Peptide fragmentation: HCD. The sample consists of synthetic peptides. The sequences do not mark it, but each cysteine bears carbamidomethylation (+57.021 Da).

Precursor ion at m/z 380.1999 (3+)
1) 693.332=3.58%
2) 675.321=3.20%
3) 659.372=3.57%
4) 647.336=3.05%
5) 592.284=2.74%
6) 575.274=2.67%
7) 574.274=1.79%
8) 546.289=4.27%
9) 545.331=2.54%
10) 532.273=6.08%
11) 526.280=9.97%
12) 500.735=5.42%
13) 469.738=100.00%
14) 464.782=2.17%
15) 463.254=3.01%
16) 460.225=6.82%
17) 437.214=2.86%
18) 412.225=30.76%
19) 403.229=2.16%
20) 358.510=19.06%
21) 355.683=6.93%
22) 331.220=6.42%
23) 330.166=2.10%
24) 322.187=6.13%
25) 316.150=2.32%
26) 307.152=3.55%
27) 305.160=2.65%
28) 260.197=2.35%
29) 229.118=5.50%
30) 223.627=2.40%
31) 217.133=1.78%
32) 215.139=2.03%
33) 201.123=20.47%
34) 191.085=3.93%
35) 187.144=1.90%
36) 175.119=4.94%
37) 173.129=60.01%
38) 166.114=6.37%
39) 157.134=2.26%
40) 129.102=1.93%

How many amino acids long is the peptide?
It contains 9 residues.

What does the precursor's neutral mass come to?
From (m/z − 1.00728) × 3 we get 1137.578 Da.

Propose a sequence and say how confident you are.
SLDLTYDRR [almost certain, 99%]

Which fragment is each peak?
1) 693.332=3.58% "unassigned"
2) 675.321=3.20% "unassigned"
3) 659.372=3.57% "unassigned"
4) 647.336=3.05% "unassigned"
5) 592.284=2.74% "y4-NH3"
6) 575.274=2.67% "unassigned"
7) 574.274=1.79% "unassigned"
8) 546.289=4.27% "unassigned"
9) 545.331=2.54% "unassigned"
10) 532.273=6.08% "unassigned"
11) 526.280=9.97% "y8^2+"
12) 500.735=5.42% "unassigned"
13) 469.738=100.00% "y7^2+"
14) 464.782=2.17% "unassigned"
15) 463.254=3.01% "unassigned"
16) 460.225=6.82% "unassigned"
17) 437.214=2.86% "unassigned"
18) 412.225=30.76% "y6^2+"
19) 403.229=2.16% "unassigned"
20) 358.510=19.06% "unassigned"
21) 355.683=6.93% "y5^2+"
22) 331.220=6.42% "y2"
23) 330.166=2.10% "int DLT"
24) 322.187=6.13% "unassigned"
25) 316.150=2.32% "b3"
26) 307.152=3.55% "unassigned"
27) 305.160=2.65% "y4^2+"
28) 260.197=2.35% "unassigned"
29) 229.118=5.50% "int LD"
30) 223.627=2.40% "y3^2+"
31) 217.133=1.78% "unassigned"
32) 215.139=2.03% "int LT"
33) 201.123=20.47% "b2"
34) 191.085=3.93% "unassigned"
35) 187.144=1.90% "int LT-CO"
36) 175.119=4.94% "y1"
37) 173.129=60.01% "a2"
38) 166.114=6.37% "y2^2+"
39) 157.134=2.26% "unassigned"
40) 129.102=1.93% "unassigned"

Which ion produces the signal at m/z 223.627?
The ion observed at m/z 223.627 is y3^2+. It represents the last 3 residues (DRR), charge 2+.

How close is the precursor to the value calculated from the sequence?
theoretical_mz=380.1999; error=0.0 ppm.